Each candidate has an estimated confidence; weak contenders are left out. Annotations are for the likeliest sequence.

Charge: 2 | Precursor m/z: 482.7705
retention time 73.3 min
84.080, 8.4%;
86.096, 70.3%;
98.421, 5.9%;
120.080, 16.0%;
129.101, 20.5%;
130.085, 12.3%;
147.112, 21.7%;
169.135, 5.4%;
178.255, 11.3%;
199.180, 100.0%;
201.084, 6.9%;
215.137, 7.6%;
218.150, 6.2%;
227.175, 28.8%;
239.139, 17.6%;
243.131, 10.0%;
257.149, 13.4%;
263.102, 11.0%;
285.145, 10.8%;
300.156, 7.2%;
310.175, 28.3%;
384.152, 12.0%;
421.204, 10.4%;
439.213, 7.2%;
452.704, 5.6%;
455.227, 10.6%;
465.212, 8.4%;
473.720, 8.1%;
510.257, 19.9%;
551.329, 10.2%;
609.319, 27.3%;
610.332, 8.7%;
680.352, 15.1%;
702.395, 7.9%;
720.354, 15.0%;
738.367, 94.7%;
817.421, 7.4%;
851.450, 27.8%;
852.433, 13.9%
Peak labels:
147.112: y(1)+
310.175: y(2)+
439.213: y(3)+
510.257: y(4)+
609.319: y(5)+
738.367: y(6)+
851.450: y(7)+
227.175: b(2)+
129.101: y(1)-H2O+
130.085: y(1)-NH3+
421.204: y(3)-H2O+
720.354: y(6)-H2O+
199.180: a(2)+
201.084: AE internal
215.137: LE-CO internal
243.131: LE internal
300.156: EVA internal
84.080: K-NH3 immonium
86.096: L/I immonium
Peptide call: LLEVAEYK
ID confidence: 0.99
Modifications: none
Calculated monoisotopic mass: 963.5277 Da
Share of listed intensity explained: 72%
Bond coverage: 7 of 7
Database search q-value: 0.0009
Precursor neutral mass: 963.526 Da
Stretches of unproven order: none

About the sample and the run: Recorded for this sample: organism: Saccharomyces cerevisiae. The peptides come from proteins digested with trypsin. Ions fragmented via HCD.